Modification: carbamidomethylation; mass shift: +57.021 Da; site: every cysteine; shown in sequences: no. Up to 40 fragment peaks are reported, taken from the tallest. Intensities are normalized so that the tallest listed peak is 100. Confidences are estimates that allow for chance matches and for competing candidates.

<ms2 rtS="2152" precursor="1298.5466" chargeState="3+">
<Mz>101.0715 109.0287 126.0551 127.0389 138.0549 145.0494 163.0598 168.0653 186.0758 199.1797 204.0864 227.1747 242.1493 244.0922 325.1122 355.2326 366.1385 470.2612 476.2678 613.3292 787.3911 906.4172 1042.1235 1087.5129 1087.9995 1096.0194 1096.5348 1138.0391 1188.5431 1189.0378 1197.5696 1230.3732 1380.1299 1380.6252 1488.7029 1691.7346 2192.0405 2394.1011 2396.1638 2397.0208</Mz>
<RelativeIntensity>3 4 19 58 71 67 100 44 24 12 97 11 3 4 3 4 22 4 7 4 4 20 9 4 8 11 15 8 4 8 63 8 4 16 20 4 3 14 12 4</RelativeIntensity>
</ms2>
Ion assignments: 101.0715 [imm(Q)] | 138.0549 [ox HexNAc fragment] | 168.0653 [ox HexNAc-2H2O] | 186.0758 [ox HexNAc-H2O] | 199.1797 [a2] | 204.0864 [ox HexNAc] | 227.1747 [b2] | 242.1493 [internal LQ] | 244.0922 [internal QD] | 355.2326 [b3] | 366.1385 [ox HexHexNAc] | 470.2612 [b4] | 476.2678 [y4] | 613.3292 [y5] | 787.3911 [y7] | 906.4172 [b8] | 1096.0194 [Y0++] | 1197.5696 [Y1++] | 1380.1299 [Y3++]
ID: ILQDFSSDPSSN(+1702.58)LSSHSLEK - highly likely
Modified residues: an N-glycan of composition HexNAc2Hex8 on N12
Molecular formula: C157H253N27O86
Calculated monoisotopic mass: 3892.6254 Da
Share of listed intensity explained: 52%
Cleavages seen: 7 of 19
Protein: Extracellular serine/threonine protein kinase FAM20C (FAM20C, Q8IXL6)
Residues whose order the peaks leave open: F5-D8, P9-L13, S17-K20

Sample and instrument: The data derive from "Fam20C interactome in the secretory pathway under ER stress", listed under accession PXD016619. Derived from Homo sapiens. Protease: trypsin. How were the spectra acquired? On Q Exactive, using HCD.